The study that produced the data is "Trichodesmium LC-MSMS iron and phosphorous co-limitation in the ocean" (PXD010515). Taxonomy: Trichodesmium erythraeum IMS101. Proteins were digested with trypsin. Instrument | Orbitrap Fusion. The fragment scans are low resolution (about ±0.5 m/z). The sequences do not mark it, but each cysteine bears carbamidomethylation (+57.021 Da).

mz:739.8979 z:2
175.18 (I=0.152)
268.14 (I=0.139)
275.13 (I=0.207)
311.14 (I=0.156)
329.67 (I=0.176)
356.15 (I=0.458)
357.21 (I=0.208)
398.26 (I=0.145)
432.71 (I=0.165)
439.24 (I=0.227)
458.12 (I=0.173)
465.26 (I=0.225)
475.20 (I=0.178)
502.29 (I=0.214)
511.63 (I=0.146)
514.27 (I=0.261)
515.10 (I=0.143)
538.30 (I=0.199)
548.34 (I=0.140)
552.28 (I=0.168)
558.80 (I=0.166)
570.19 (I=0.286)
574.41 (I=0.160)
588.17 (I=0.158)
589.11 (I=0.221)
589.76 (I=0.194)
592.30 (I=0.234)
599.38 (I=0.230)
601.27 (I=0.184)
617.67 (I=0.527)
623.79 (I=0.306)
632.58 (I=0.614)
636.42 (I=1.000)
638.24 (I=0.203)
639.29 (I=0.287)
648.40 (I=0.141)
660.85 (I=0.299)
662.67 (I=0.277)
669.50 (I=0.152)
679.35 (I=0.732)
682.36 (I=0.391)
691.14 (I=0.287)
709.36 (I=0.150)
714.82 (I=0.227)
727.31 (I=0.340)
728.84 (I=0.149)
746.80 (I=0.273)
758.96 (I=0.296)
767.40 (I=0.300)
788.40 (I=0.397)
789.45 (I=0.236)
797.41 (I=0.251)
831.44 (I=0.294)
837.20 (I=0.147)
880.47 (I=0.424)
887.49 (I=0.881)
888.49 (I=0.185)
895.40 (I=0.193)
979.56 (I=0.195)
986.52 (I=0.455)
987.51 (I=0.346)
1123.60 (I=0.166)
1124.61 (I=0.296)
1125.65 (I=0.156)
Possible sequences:
1. FAHHVVGINESLR	90%
Elemental formula: C66H103N21O18 | Calculated monoisotopic mass: 1477.7790 Da | Precursor error: +1.5 ppm | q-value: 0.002 | Measured neutral mass: 1477.781 Da
Fragment assignments: 175.18 y(1)+ | 356.15 b(3)+ | 465.26 a(4)+ | 475.20 b(4)-H2O+ | 592.30 b(5)+ | 601.27 y(5)-NH3+ | 788.40 y(7)+ | 789.45 y(7)+ 13C | 887.49 y(8)+ | 888.49 y(8)+ 13C | 986.52 y(9)+ | 987.51 y(9)+ 13C | 1123.60 y(10)+